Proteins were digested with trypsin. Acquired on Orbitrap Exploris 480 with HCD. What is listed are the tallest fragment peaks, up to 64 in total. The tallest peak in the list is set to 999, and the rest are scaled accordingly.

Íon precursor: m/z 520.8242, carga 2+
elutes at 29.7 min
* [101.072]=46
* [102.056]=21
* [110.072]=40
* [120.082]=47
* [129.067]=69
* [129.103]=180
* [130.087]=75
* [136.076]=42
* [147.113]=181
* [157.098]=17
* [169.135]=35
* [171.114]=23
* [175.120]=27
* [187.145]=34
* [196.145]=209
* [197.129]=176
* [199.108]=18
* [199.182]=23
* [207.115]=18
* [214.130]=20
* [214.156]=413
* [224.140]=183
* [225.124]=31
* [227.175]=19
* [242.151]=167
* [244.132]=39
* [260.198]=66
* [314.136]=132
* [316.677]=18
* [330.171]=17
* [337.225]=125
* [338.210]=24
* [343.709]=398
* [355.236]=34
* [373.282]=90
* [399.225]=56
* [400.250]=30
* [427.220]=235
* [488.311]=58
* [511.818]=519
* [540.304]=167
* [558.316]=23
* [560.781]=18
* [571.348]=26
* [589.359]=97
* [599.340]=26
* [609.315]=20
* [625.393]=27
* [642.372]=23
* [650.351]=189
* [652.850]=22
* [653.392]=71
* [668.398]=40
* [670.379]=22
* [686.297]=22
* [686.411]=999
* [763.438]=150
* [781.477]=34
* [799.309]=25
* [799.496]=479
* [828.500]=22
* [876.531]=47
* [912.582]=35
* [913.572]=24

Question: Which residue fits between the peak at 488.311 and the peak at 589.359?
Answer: Taking the difference yields 101.048, in agreement with threonine (T), residue mass 101.048.

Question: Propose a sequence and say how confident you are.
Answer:
- QILPTDLLK, very strong

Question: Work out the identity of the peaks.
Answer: y1 = 147.113, y2 = 260.198, y3 = 373.282, y4 = 488.311, y5 = 589.359, y6 = 686.411, y6^2 = 343.709, y7 = 799.496, y7^2 = 400.250, y8 = 912.582, b2 = 242.151, b3 = 355.236, y1-18 = 129.103, y1-17 = 130.087, y5-18 = 571.348, y6-18 = 668.398, b2-18 = 224.140, b2-17 = 225.124, b3-18 = 337.225, b3-17 = 338.210, b6-18 = 650.351, b7-18 = 763.438, b8-18 = 876.531, a1 = 101.072, a2 = 214.156, p-18^2 = 511.818, internal-PT-28 = 171.114, internal-PT = 199.108, internal-IL-28 = 199.182, internal-IL = 227.175, internal-PTD = 314.136, internal-LPTD = 427.220, internal-PTDLL = 540.304